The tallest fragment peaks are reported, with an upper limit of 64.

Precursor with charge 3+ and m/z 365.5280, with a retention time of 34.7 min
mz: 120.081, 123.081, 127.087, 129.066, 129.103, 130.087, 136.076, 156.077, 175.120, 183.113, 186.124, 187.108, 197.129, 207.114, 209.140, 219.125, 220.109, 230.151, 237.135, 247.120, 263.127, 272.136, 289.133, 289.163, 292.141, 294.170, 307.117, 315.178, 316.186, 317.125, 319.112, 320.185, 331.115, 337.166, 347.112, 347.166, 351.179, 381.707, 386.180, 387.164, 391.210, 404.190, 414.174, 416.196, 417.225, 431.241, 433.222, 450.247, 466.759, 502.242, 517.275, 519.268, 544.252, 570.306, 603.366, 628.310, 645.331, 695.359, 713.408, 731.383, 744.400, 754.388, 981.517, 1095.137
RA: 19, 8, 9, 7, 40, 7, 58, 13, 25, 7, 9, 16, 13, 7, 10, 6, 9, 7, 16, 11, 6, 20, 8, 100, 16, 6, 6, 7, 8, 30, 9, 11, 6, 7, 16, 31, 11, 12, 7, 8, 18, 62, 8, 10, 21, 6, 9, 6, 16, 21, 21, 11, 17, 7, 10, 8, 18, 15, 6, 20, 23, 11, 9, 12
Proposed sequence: NVHVQIDNR
Certainty: very strong
Mods: none; Formula: C45H75N17O15; Theoretical neutral mass: 1093.5629 Da; Mass error: -0.6 ppm; Bonds covered: 6 of 8; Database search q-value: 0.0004; Protein match: Dystonin (DST, Q03001); Neutral mass: 1093.562 Da
Peak annotations: 175.12 (y1), 186.12 (a2), 272.14 (y2-NH3), 289.16 (y2), 351.18 (b3), 386.18 (y3-H2O), 387.16 (y3-NH3), 404.19 (y3), 433.22 (b4-NH3), 450.25 (b4), 517.28 (y4), 628.31 (y5-NH3), 645.33 (y5), 744.40 (y6)

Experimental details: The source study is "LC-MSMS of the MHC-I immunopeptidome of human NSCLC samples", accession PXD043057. The sample is from Homo sapiens. Sample details: material: lung tumor tissue; clinical group: non-small cell lung carcinoma; extract: MHC class I immunoprecipitation (W6/32), eluted peptides. The workflow contained no protease digestion step. Run on orbitrap.